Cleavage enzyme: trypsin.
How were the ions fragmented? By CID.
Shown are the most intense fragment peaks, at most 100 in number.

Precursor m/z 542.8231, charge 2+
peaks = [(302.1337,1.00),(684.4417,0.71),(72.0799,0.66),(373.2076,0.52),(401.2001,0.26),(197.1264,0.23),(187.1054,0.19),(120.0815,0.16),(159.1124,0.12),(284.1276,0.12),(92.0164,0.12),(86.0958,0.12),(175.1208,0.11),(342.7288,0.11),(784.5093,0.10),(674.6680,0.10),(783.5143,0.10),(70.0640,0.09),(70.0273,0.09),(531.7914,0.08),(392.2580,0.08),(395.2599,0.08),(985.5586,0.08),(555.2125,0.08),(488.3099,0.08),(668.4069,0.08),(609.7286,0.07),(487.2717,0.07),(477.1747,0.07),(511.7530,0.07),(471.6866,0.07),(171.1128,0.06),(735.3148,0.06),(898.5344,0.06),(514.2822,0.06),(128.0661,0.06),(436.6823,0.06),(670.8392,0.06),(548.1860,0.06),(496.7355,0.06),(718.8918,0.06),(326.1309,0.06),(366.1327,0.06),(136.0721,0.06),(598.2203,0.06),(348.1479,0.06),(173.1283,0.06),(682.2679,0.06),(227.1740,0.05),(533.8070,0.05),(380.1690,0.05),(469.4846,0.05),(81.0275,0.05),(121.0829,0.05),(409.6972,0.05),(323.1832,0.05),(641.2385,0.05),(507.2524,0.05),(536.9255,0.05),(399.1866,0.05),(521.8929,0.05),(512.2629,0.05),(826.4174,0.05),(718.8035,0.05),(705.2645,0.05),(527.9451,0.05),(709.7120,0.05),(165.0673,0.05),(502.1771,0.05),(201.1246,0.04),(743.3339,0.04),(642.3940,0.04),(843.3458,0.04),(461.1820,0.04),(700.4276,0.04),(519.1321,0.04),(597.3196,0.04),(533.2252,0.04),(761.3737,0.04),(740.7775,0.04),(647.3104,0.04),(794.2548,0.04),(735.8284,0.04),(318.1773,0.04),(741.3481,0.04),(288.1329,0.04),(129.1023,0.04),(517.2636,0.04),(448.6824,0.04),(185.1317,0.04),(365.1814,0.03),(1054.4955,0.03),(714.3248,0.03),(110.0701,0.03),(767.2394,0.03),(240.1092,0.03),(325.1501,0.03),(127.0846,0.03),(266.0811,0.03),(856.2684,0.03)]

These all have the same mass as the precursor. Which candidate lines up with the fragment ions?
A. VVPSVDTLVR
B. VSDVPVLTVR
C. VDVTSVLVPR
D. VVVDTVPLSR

VSDVPVLTVR, choice B.

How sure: 99%
Peak assignments: 175.1208 y1; 488.3099 y4; 684.4417 y6; 342.7288 y6++; 783.5143 y7; 392.2580 y7++; 898.5344 y8; 985.5586 y9; 187.1054 b2; 302.1337 b3; 401.2001 b4; 597.3196 b6; 284.1276 b3-H2O; 159.1124 a2; 373.2076 a4; 533.8070 precursor-H2O++; 173.1283 internal TV-CO; 197.1264 internal VP; 201.1246 internal TV; 399.1866 internal SDVP; 70.0640 Imm-P; 72.0799 Imm-V; 86.0958 Imm-L/I